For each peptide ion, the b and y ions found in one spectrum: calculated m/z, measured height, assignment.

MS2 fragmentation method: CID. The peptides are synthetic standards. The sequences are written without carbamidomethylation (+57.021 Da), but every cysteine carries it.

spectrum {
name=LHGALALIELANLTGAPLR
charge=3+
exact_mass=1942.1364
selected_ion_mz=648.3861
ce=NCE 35
> 190.108 <1> <b4++>
> 193.132 <1> <y3++>
> 251.150 <28> <b2+>
> 257.161 <1> <y5++>
> 288.203 <14> <y2+>
> 308.172 <3> <b3+>
> 338.711 <4> <b7++>
> 364.227 <2> <y7++>
> 379.209 <8> <b4+>
> 385.256 <748> <y3+>
> 395.253 <33> <b8++>
> 421.248 <12> <y8++>
> 456.293 <297> <y4+>
> 459.774 <65> <b9++>
> 492.293 <14> <b5+>
> 513.309 <799> <y10++>
> 513.314 <799> <y5+>
> 516.316 <186> <b10++>
> 551.835 <213> <b11++>
> 563.330 <22> <b6+>
> 577.830 <25> <y11++>
> 608.856 <303> <b12++>
> 614.362 <610> <y6+>
> 634.372 <28> <y12++>
> 665.398 <296> <b13++>
> 676.414 <44> <b7+>
> 690.914 <13> <y13++>
> 715.922 <311> <b14++>
> 726.433 <9> <y14++>
> 727.446 <94> <y7+>
> 744.433 <313> <b15++>
> 779.951 <1000> <b16++>
> 782.975 <7> <y15++>
> 789.498 <44> <b8+>
> 818.493 <7> <y16++>
> 828.478 <15> <b17++>
> 841.489 <157> <y8+>
> 885.020 <135> <b18++>
> 912.526 <66> <y9+>
> 915.533 <15> <y18++>
> 918.541 <100> <b9+>
> 1025.610 <10> <y10+>
> 1031.625 <19> <b10+>
> 1102.662 <24> <b11+>
> 1154.653 <7> <y11+>
> 1216.705 <38> <b12+>
> 1329.789 <1> <b13+>
> 1430.837 <1> <b14+>
> 1558.895 <1> <b16+>
}

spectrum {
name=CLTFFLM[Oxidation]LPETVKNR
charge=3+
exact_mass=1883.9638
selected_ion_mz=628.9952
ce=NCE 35
> 209.132 <1> <y3++>
> 274.122 <83> <b2+>
> 289.162 <5> <y2+>
> 309.190 <9> <y5++>
> 373.711 <4> <y6++>
> 375.170 <67> <b3+>
> 417.257 <15> <y3+>
> 422.238 <58> <y7++>
> 478.780 <36> <y8++>
> 516.325 <18> <y4+>
> 522.238 <12> <b4+>
> 552.298 <83> <y9++>
> 608.840 <143> <y10++>
> 617.373 <257> <y5+>
> 669.307 <17> <b5+>
> 682.374 <251> <y11++>
> 746.416 <11> <y6+>
> 755.908 <346> <y12++>
> 782.391 <8> <b6+>
> 806.432 <1000> <y13++>
> 843.468 <52> <y7+>
> 862.974 <16> <y14++>
> 929.426 <11> <b7+>
> 956.552 <14> <y8+>
> 1042.510 <9> <b8+>
> 1103.588 <2> <y9+>
> 1216.672 <1> <y10+>
> 1363.740 <1> <y11+>
}

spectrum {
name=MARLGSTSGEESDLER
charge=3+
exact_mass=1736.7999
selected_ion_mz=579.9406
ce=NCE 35
> 175.119 <46> <y1+>
> 180.097 <2> <b3++>
> 203.085 <10> <b2+>
> 209.126 <7> <y3++>
> 265.149 <7> <b5++>
> 266.640 <4> <y4++>
> 304.162 <152> <y2+>
> 308.665 <13> <b6++>
> 310.156 <41> <y5++>
> 359.186 <81> <b3+>
> 359.189 <81> <b7++>
> 374.677 <48> <y6++>
> 402.705 <80> <b8++>
> 417.246 <207> <y3+>
> 431.216 <77> <b9++>
> 439.199 <60> <y7++>
> 467.709 <153> <y8++>
> 472.270 <65> <b4+>
> 495.737 <774> <b10++>
> 511.225 <160> <y9++>
> 529.292 <78> <b5+>
> 532.273 <331> <y4+>
> 560.259 <1000> <b11++>
> 561.749 <701> <y10++>
> 603.775 <245> <b12++>
> 605.265 <56> <y11++>
> 616.324 <72> <b6+>
> 619.305 <854> <y5+>
> 633.776 <24> <y12++>
> 661.288 <262> <b13++>
> 690.318 <71> <y13++>
> 717.371 <311> <b7+>
> 717.830 <311> <b14++>
> 748.347 <705> <y6+>
> 768.368 <124> <y14++>
> 782.351 <198> <b15++>
> 804.403 <415> <b8+>
> 861.425 <126> <b9+>
> 877.390 <173> <y7+>
> 934.411 <184> <y8+>
> 990.467 <103> <b10+>
> 1021.443 <41> <y9+>
> 1119.510 <16> <b11+>
}

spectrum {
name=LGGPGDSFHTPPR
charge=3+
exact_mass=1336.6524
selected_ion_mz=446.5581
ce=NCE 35
> 171.113 <101> <b2+>
> 175.119 <8> <y1+>
> 185.116 <4> <y3++>
> 228.134 <75> <b3+>
> 272.172 <5> <y2+>
> 304.169 <17> <y5++>
> 325.187 <6> <b4+>
> 369.224 <80> <y3+>
> 377.703 <16> <y6++>
> 382.208 <19> <b5+>
> 421.219 <106> <y7++>
> 434.701 <185> <b9++>
> 470.272 <42> <y4+>
> 485.225 <27> <b10++>
> 497.235 <20> <b6+>
> 507.244 <110> <y9++>
> 555.770 <408> <y10++>
> 582.278 <5> <b12++>
> 584.267 <1000> <b7+>
> 584.281 <1000> <y11++>
> 607.331 <7> <y5+>
> 612.791 <740> <y12++>
> 731.336 <4> <b8+>
> 754.399 <3> <y6+>
> 841.432 <4> <y7+>
> 868.395 <2> <b9+>
> 956.458 <2> <y8+>
> 1013.480 <1> <y9+>
}

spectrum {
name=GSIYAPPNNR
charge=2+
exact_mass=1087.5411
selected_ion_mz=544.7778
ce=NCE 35
> 175.119 <2> <y1+>
> 258.145 <28> <b3+>
> 289.162 <3> <y2+>
> 299.159 <18> <y5++>
> 334.677 <2> <y6++>
> 403.205 <9> <y3+>
> 416.209 <34> <y7++>
> 421.208 <82> <b4+>
> 472.751 <33> <y8++>
> 492.245 <560> <b5+>
> 500.258 <14> <y4+>
> 516.267 <2> <y9++>
> 589.298 <10> <b6+>
> 597.310 <1000> <y5+>
> 668.347 <185> <y6+>
> 686.351 <2> <b7+>
> 800.394 <3> <b8+>
> 831.411 <100> <y7+>
> 914.437 <6> <b9+>
> 944.495 <1> <y8+>
}